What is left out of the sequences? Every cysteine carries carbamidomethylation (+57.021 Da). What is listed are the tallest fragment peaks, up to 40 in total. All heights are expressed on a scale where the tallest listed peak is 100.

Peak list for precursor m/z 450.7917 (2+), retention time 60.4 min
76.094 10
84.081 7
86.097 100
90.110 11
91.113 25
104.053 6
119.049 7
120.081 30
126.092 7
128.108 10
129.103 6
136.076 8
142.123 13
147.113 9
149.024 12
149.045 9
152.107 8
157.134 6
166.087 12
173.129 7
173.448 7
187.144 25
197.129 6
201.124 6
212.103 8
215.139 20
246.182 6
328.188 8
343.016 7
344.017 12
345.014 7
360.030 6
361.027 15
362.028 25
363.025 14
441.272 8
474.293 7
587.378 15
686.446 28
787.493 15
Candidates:
1) LTVLDLVK (confidence 99%)
Mods: none | Chemical formula: C42H77N9O12 | Calculated monoisotopic mass: 899.5692 Da | Precursor mass error: -0.4 ppm | Matched intensity: 50% | Cleavages seen: 6 of 7 | Stretches of unproven order: D5-L6
Fragment assignments:
76.094 10 ?
84.081 7 Imm-K-NH3
86.097 100 Imm-L/I
90.110 11 ?
91.113 25 ?
104.053 6 ?
119.049 7 ?
120.081 30 ?
126.092 7 ?
128.108 10 ?
129.103 6 y1-H2O
136.076 8 ?
142.123 13 ?
147.113 9 y1
149.024 12 ?
149.045 9 ?
152.107 8 ?
157.134 6 ?
166.087 12 ?
173.129 7 int TV-CO
173.448 7 ?
187.144 25 a2
197.129 6 b2-H2O
201.124 6 int TV
212.103 8 ?
215.139 20 b2
246.182 6 y2
328.188 8 int VLD
343.016 7 ?
344.017 12 ?
345.014 7 ?
360.030 6 ?
361.027 15 ?
362.028 25 ?
363.025 14 ?
441.272 8 int VLDL
474.293 7 y4
587.378 15 y5
686.446 28 y6
787.493 15 y7

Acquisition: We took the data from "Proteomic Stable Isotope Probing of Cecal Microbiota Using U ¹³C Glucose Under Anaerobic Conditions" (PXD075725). Conditions of this sample: organism: mouse cecal microbiota; treatment: 100% U-13C glucose labelling; medium: deoxygenated M9 medium with 0.3 g/L sodium thioglycolate; setting: anaerobic incubation. The peptides come from proteins digested with trypsin. MS2 spectra: HCD, acquired on Orbitrap Fusion Lumos.